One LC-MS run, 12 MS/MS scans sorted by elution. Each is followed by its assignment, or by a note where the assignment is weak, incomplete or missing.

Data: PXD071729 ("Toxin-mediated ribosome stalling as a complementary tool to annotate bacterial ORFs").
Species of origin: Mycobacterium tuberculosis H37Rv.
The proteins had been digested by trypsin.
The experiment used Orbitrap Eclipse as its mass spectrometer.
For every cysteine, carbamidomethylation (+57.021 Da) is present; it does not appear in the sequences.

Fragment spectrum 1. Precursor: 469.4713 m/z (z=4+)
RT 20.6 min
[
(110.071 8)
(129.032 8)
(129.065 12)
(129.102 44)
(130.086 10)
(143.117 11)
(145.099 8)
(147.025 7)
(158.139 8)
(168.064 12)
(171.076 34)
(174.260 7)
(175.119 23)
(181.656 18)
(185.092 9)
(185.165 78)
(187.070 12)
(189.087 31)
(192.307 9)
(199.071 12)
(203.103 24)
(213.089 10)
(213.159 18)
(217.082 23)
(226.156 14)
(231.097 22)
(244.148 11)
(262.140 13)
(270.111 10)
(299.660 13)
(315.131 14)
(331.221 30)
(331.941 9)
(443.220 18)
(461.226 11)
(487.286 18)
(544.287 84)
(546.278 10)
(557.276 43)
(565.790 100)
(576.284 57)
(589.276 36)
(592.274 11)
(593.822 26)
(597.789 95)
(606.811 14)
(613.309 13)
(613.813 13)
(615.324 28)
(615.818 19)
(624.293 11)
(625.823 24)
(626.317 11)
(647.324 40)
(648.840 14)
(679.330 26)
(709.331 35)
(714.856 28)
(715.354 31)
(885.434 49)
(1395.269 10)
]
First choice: TDTEADQTKPGDEPKKD
Estimated confidence: high, 90%
Other candidates: nothing close
Modifications: none | Monoisotopic mass: 1873.8541 Da | Neutral mass: 1873.856 Da | Stretches of unproven order: T1-D2, T3-E4, D6-K9, P10-E13, P14-K15, K16-D17
Explained peaks: a2 = 189.087, b2-H2O = 199.071, b2 = 217.082, y4(2+) = 244.148, y2 = 262.140, y5-H2O(2+) = 299.660, y8(2+) = 443.220, y4 = 487.286, y11-NH3(2+) = 613.309, y11-NH3(2+) iso1 = 613.813, y12(2+) = 679.330, y13(2+) = 714.856, y13(2+) iso1 = 715.354, y8 = 885.434

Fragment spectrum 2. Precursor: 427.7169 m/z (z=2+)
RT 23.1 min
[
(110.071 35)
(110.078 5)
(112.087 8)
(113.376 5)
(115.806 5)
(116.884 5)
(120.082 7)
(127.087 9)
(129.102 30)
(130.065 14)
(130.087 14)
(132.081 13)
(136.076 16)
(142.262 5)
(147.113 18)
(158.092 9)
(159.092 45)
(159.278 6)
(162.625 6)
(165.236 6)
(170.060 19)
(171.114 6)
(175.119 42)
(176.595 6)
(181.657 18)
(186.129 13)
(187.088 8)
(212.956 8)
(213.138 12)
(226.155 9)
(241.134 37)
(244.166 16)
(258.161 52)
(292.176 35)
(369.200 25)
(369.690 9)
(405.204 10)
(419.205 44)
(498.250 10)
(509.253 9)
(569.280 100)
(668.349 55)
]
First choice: WVAEHGR
Estimated confidence: very high, 99%
Other candidates: nothing close
Modifications: none | Monoisotopic mass: 853.4195 Da | Neutral mass: 853.419 Da | Stretches of unproven order: A3-E4, H5-G6
Explained peaks: immonium H = 110.071, immonium R-NH3 = 112.087, y1-NH3 = 158.092, immonium W = 159.092, VA internal = 171.114, y1 = 175.119, a2 = 258.161, y3 = 369.200, precursor-NH3(2+) = 419.205, y5 = 569.280, y6 = 668.349

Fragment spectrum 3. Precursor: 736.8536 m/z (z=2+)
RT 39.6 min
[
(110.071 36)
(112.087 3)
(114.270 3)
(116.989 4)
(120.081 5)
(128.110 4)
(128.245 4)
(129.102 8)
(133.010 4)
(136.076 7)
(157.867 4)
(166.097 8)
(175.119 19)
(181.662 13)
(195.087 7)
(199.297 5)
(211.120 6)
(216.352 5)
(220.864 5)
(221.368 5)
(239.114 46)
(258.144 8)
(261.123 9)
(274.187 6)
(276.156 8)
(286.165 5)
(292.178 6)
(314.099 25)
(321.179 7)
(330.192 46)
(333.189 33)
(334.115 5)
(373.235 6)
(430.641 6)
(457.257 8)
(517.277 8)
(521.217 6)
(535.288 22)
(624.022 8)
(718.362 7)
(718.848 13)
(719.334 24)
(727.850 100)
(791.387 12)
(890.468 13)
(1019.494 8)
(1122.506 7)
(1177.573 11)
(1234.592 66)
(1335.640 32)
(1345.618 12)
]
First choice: HTGGTEVELTDTGR
Estimated confidence: very high, 99%
Other candidates: nothing close
Modifications: none | Monoisotopic mass: 1471.6903 Da | Neutral mass: 1471.693 Da | Stretches of unproven order: G4-T5, E6-V7, E8-D11, T12-G13
Explained peaks: immonium H = 110.071, immonium R-NH3 = 112.087, y1 = 175.119, a2 = 211.120, b2 = 239.114, y3 = 333.189, precursor-H2O(2+) = 727.850, y7 = 791.387, y9 = 1019.494, b11-H2O = 1122.506, y11 = 1177.573, y12 = 1234.592, y13 = 1335.640

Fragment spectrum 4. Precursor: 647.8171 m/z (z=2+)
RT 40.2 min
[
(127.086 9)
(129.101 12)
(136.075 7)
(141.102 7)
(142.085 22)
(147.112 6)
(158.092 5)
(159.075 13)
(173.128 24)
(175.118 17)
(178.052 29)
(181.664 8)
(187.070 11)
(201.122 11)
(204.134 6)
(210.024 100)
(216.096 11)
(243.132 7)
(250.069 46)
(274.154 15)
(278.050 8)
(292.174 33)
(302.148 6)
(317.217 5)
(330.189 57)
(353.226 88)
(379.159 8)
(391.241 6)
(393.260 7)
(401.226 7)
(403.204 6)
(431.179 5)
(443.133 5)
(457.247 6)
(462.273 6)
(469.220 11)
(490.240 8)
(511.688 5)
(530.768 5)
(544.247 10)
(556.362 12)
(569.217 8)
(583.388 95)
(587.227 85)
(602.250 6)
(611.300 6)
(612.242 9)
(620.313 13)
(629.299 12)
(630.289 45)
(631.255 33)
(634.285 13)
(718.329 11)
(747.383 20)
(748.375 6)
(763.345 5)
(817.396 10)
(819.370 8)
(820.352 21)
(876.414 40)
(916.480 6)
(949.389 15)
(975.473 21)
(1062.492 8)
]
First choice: TNYVVAGDSPGSK
Estimated confidence: high, 90%
Other candidates: nothing close
Modifications: none | Monoisotopic mass: 1293.6201 Da | Neutral mass: 1293.620 Da | Stretches of unproven order: T1-N2, A6-S12
Explained peaks: y1-H2O = 129.101, immonium Y = 136.075, y1 = 147.112, b2 = 216.096, b3 = 379.159, y8 = 718.329, y9 = 817.396, y10 = 916.480, y11-NH3 = 1062.492

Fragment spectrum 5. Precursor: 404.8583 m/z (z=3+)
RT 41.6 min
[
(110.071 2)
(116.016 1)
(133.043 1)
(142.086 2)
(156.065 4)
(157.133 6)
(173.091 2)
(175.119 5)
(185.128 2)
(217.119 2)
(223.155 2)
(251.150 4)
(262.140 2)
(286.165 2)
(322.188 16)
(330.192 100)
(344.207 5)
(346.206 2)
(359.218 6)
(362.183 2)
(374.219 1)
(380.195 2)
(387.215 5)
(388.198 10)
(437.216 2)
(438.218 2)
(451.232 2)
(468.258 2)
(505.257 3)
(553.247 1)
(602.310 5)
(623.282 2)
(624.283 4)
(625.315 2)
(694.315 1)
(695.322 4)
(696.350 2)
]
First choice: HLEACPGCLR
Estimated confidence: high, 90%
Other candidates: nothing close
Modifications: only the fixed ones | Monoisotopic mass: 1211.5539 Da | Neutral mass: 1211.553 Da | Stretches of unproven order: H1-L2, G7-L9
Explained peaks: immonium H = 110.071, immonium C(cam) = 133.043, y1 = 175.119, a2 = 223.155, b2 = 251.150, b3-H2O = 362.183, b3 = 380.195, b4 = 451.232, y4 = 505.257, y5 = 602.310

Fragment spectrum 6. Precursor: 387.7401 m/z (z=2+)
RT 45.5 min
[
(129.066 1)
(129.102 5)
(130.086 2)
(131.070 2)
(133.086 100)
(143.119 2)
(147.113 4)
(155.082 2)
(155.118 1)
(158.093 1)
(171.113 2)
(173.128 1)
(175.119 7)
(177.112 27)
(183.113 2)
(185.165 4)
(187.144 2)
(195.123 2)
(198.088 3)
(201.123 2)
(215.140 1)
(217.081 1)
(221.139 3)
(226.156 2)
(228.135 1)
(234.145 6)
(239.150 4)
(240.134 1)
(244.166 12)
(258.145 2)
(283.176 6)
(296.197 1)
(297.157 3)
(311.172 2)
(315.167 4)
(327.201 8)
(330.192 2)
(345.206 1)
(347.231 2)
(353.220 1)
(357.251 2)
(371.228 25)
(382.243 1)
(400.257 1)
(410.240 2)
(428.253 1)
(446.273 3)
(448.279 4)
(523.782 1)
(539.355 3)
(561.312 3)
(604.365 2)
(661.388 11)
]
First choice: LGGVTLSK
Estimated confidence: very high, 99%
Other candidates: nothing close
Modifications: none | Monoisotopic mass: 773.4647 Da | Neutral mass: 773.466 Da | Stretches of unproven order: none
Explained peaks: y1-H2O = 129.102, y1-NH3 = 130.086, a2 = 143.119, y1 = 147.113, b2 = 171.113, b3 = 228.135, y2 = 234.145, b4 = 327.201, y3 = 347.231, a5 = 400.257, b5-H2O = 410.240, b5 = 428.253, y4 = 448.279, y6 = 604.365, y7 = 661.388

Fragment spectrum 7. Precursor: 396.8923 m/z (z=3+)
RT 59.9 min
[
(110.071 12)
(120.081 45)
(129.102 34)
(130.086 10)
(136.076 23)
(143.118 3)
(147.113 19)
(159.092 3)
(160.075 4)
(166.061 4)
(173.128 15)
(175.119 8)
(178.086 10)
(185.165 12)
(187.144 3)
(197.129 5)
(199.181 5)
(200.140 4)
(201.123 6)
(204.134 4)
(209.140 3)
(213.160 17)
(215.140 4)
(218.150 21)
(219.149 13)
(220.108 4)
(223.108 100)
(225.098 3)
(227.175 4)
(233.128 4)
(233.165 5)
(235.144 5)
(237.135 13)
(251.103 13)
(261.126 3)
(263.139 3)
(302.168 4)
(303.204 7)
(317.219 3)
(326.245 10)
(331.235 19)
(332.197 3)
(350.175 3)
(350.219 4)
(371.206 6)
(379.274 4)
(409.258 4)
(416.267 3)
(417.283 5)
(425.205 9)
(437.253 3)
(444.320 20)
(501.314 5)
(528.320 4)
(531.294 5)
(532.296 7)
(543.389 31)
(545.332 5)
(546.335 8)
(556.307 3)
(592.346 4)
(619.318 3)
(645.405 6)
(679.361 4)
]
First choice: IVHSITIKDY
Estimated confidence: high, 90%
Other candidates: nothing close
Modifications: none | Monoisotopic mass: 1187.6550 Da | Neutral mass: 1187.655 Da | Stretches of unproven order: I1-V2, I5-I7, K8-Y10
Explained peaks: immonium H = 110.071, immonium Y = 136.076, a2 = 185.165, b2 = 213.160, b3 = 350.219, a4 = 409.258, y3 = 425.205, b4 = 437.253

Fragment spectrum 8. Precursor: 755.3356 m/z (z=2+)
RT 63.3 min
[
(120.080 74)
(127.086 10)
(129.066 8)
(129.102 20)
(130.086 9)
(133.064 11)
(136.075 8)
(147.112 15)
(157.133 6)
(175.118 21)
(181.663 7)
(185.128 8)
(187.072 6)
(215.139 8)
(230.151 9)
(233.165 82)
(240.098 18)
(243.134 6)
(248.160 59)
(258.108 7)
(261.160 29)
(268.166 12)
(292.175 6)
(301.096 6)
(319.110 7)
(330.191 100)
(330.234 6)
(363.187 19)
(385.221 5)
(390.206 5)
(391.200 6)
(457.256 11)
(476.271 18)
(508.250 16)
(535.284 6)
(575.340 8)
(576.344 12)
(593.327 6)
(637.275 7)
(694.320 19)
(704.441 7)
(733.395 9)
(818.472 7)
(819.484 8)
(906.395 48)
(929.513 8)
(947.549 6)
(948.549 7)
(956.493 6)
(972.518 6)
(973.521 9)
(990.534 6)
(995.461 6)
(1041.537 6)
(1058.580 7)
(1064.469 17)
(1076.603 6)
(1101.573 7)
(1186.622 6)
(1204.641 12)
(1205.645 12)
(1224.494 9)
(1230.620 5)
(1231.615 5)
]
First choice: ATLCGTPDADAFDR
Estimated confidence: high, 90%
Other candidates: nothing close
Modifications: only the fixed ones | Monoisotopic mass: 1508.6566 Da | Neutral mass: 1508.657 Da | Stretches of unproven order: A1-L3, G5-T6, P7-D8, A9-D10, A11-D13
Explained peaks: immonium F = 120.080, y1 = 175.118, ADA internal = 258.108, b3-H2O = 268.166, CGT-H2O internal = 301.096, CGT internal = 319.110, y4 = 508.250, y6 = 694.320, y8 = 906.395, y10 = 1064.469, y11 = 1224.494

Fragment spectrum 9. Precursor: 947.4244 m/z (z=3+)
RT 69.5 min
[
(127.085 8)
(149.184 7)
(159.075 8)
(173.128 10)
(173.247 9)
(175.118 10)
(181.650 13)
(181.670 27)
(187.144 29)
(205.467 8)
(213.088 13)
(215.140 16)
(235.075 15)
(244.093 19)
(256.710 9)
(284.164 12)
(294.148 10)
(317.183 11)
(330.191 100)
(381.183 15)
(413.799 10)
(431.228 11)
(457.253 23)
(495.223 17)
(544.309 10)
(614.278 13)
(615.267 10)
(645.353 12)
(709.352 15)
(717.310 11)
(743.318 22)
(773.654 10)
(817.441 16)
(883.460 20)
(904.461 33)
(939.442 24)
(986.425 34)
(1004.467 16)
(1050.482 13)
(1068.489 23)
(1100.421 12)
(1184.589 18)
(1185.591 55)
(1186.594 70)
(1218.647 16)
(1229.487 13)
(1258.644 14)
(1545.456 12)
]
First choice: TPASQEEGGEGGEETVTIETETLNSM(ox)K
Estimated confidence: high, 90%
Other candidates: nothing close
Modifications: oxidation on M26 | Monoisotopic mass: 2839.2553 Da | Neutral mass: 2839.251 Da | Stretches of unproven order: T1-E6, G8-E13, E14-I18, T20-E21, T22-L23, M26-K27
Explained peaks: EGG internal = 244.093, y2 = 294.148, y3-CH4SO = 317.183, y3 = 381.183, y4-CH4SO = 431.228, y4 = 495.223, y5-CH4SO = 544.309, b6 = 614.278, y6-CH4SO = 645.353, y6 = 709.352, b7 = 743.318, y8 = 939.442, y9-H2O = 1050.482, y9 = 1068.489, b13 = 1229.487

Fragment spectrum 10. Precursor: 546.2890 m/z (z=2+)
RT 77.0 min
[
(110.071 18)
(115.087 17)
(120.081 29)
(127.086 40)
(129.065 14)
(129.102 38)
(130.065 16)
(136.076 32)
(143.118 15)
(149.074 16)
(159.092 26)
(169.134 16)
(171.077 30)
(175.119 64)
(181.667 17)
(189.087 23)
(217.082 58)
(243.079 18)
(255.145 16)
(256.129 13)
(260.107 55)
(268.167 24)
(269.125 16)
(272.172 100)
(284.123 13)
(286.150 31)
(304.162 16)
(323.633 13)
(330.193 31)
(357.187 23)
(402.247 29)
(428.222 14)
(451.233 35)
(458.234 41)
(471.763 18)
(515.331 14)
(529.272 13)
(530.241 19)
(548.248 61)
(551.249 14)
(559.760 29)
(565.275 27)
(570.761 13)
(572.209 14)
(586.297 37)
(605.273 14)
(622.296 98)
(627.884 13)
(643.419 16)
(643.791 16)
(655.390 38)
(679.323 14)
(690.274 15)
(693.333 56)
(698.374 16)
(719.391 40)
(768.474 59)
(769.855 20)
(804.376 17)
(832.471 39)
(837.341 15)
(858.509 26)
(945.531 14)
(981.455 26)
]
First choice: MQLGM(ox)IGLGR
Estimated confidence: high, 90%
Other candidates: nothing close
Modifications: oxidation on M5 | Monoisotopic mass: 1090.5627 Da | Neutral mass: 1090.563 Da | Stretches of unproven order: M1-Q2, G4-M5, G7-G9
Explained peaks: y1 = 175.119, b2-NH3 = 243.079, b2 = 260.107, y4 = 402.247, y5 = 515.331, y7-CH4SO = 655.390, y7 = 719.391, y8-CH4SO = 768.474, y8 = 832.471

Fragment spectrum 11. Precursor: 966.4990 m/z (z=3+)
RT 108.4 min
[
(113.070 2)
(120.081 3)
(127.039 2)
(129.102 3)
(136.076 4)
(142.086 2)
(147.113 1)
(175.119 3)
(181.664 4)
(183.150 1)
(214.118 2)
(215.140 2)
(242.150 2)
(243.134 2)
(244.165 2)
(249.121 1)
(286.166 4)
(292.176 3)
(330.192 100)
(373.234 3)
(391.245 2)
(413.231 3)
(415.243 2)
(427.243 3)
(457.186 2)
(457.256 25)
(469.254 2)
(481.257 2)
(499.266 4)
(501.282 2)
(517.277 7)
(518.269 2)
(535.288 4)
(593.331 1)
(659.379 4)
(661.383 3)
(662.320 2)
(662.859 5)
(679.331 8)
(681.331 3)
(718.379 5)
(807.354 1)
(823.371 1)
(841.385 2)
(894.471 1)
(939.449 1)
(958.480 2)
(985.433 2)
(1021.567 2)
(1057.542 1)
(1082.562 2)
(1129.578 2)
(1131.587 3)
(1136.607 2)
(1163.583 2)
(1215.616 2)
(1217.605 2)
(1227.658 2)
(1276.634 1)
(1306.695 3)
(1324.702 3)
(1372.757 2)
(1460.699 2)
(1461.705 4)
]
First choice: MNSAYIRPGGVAQDLPPNAATEIAEALK
Estimated confidence: low, 60%
Other candidates: nothing close
Neutral mass: 2896.475 Da
Explained peaks: y1-H2O = 129.102, immonium Y = 136.076, y1 = 147.113, y13(2+) = 662.859, b12 = 1217.605, y12 = 1227.658, y13-H2O = 1306.695, y13 = 1324.702, b14 = 1460.699, b14 iso1 = 1461.705

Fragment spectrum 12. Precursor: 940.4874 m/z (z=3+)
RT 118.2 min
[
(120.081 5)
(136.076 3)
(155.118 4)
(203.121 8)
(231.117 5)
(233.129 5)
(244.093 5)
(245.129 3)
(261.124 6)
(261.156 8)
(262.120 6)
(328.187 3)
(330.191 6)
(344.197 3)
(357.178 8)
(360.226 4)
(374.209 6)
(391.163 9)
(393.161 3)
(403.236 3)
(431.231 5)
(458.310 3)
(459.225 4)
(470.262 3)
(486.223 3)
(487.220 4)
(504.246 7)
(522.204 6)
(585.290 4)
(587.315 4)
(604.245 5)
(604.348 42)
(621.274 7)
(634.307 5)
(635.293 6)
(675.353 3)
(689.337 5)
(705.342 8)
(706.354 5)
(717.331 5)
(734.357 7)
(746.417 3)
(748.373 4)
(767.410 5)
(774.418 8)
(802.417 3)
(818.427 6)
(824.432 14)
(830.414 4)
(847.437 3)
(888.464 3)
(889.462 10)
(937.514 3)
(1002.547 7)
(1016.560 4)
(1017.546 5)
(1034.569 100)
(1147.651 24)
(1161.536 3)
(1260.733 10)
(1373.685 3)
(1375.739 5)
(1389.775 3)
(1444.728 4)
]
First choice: YSGIGFGLHNDIVAPYLLALATEEQK
Estimated confidence: high, 90%
Other candidates: nothing close
Modifications: none | Monoisotopic mass: 2818.4541 Da | Neutral mass: 2818.440 Da | Stretches of unproven order: Y1-D11, I12-V13, P15-L17, T22-K26
Explained peaks: immonium F = 120.081, immonium Y = 136.076, y5 = 634.307, y6 = 705.342, y7 = 818.427, y8 = 889.462, y9 = 1002.547, b11 = 1161.536, b13 = 1373.685, y12 = 1375.739, b14 = 1444.728
Further peaks fit a co-eluting peptide: VMFNELLPLGYPFVNK/2 at m/z 941.00, with b2 = 231.117, y2 = 261.156, y3 = 360.226, y5 = 604.348, b5 = 621.274, b6 = 734.357, y6 = 767.410, y7 = 824.432, b7 = 847.437, y8 = 937.514, y9 = 1034.569, y10 = 1147.651, y11 = 1260.733, y12 = 1389.775